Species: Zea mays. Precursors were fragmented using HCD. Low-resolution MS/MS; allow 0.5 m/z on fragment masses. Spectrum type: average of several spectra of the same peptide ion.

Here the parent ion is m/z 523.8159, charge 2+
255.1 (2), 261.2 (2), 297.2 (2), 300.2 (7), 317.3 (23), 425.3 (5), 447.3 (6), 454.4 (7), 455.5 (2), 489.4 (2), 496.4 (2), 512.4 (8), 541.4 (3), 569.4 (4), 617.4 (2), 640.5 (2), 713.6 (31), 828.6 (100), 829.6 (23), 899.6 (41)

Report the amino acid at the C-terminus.
K, lysine.

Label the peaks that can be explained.
- y3 +AVK, 317.3
- y7, 713.6
- y8 +D, 828.6
- y9 +A, 899.6
- b4, 447.3
- b6 +LG, 617.4
- y3-NH3, 300.2
- y8 13C, 829.6

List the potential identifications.
FADLLGLAVK
Probability correct: 0.99

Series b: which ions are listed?
b4 and b6.

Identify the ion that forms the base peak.
The peak at m/z 828.6 is y8: the last 8 residues (DLLGLAVK), charge 1+.